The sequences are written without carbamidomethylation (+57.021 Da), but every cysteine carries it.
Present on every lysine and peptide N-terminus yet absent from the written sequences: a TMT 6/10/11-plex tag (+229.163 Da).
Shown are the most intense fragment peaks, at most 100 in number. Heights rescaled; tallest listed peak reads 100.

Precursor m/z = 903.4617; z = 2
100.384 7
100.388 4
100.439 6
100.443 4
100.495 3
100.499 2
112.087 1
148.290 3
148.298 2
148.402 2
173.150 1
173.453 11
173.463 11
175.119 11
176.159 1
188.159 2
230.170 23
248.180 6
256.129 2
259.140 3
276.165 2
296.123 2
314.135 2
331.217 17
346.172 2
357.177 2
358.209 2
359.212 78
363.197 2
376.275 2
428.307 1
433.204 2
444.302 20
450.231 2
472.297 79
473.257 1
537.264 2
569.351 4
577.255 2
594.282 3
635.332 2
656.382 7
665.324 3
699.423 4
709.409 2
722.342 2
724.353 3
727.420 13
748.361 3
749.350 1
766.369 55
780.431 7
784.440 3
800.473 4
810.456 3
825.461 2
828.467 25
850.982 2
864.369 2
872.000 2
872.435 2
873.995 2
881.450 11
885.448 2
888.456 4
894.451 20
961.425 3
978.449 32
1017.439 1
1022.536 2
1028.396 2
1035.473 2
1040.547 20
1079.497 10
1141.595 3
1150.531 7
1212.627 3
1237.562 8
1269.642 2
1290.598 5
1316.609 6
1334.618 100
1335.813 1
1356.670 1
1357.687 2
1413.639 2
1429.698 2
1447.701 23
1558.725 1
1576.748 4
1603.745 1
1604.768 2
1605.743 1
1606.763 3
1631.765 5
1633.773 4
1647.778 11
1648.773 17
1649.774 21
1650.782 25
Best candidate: ELPSATPN[+0.9840]TAGSSSTR
Posterior probability: 99%
Lower-ranked matches: none
Chemical formula: C71[13C]4H125N20[15N]O30
Precursor mass error: +4.6 ppm
Backbone bonds with an ion: 14 of 15
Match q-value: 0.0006
From protein: Protein MENT (MENT, Q9BUN1)
Organism: Homo sapiens
Order not shown by the fragments: P7-N8
Ions assigned:
1334.618,y14
472.297,b2
359.212,b1
766.369,y8
978.449,y10
828.467,b6
230.170,cleaved tag
1447.701,y15
444.302,a2
894.451,prec-H2O++
1040.547,b8
331.217,a1
727.420,b5
175.119,y1
1079.497,y11
1237.562,y13
656.382,b4
1150.531,y12
1316.609,y14-H2O
699.423,a5
569.351,b3
800.473,a6
961.425,y10-NH3
665.324,y7
1212.627,b10
724.353,y15++
810.456,b6-H2O
594.282,y6
1141.595,b9
259.140,y2-NH3
748.361,y8-H2O
357.177,int. PSAT
709.409,b5-H2O
363.197,y3
314.135,int. TPN[+0.9840]
864.369,y9-NH3
450.231,y4
1269.642,b11
1429.698,y15-H2O
577.255,y6-NH3
276.165,y2
346.172,y3-NH3
537.264,y5
296.123,int. TPN[+0.9840]-H2O
1022.536,b8-H2O
256.129,int. PSA
433.204,y4-NH3
112.087,Imm-R-NH3
1356.670,b12
749.350,y8-NH3

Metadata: Species: Homo sapiens. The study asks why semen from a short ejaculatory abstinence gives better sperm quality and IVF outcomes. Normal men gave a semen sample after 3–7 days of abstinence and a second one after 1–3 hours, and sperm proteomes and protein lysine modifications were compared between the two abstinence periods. Conditions of this sample: material: sperm from semen; clinical group: normal. Digestion enzyme: trypsin. Note that the data were acquired on Orbitrap Fusion with HCD fragmentation.